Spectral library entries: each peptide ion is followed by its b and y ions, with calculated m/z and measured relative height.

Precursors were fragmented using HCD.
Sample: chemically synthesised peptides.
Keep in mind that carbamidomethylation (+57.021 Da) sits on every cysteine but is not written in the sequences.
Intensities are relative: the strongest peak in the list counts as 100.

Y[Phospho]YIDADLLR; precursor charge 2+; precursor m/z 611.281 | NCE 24
[175.119,11] [y1]
[288.203,9] [y2]
[401.287,4] [y3]
[407.100,60] [b2]
[489.766,3] [y8(2+)]
[516.314,16] [y4]
[520.184,15] [b3]
[587.351,24] [y5]
[635.211,4] [b4]
[702.378,100] [y6]
[706.248,3] [b5]
[815.462,68] [y7]
[978.525,2] [y8]

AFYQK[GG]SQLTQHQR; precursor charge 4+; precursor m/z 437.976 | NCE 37
[175.119,71] [y1]
[219.113,29] [b2]
[220.622,11] [y3(2+)]
[303.178,49] [y2]
[391.717,18] [y6(2+)]
[440.236,88] [y3]
[499.262,31] [y8(2+)]
[568.295,56] [y4]
[669.343,100] [y5]
[782.427,48] [y6]
[910.485,19] [y7]
[997.517,38] [y8]

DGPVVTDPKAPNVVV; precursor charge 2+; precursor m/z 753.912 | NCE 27
[118.086,3] [y1]
[217.155,48] [y2]
[270.108,33] [b3]
[316.223,2] [y3]
[369.177,82] [b4]
[468.245,96] [b5]
[527.319,17] [y5]
[539.282,3] [b11(2+)]
[569.293,23] [b6]
[596.304,50] [b12(2+)]
[598.356,7] [y6]
[645.838,100] [b13(2+)]
[667.888,7] [y13(2+)]
[684.320,24] [b7]
[695.372,25] [b14(2+)]
[726.451,2] [y7]
[823.504,91] [y8]
[909.468,2] [b9]
[938.531,11] [y9]
[980.505,17] [b10]
[1039.578,56] [y10]
[1138.647,30] [y11]
[1191.600,22] [b12]
[1237.715,3] [y12]
[1290.669,37] [b13]
[1389.737,2] [b14]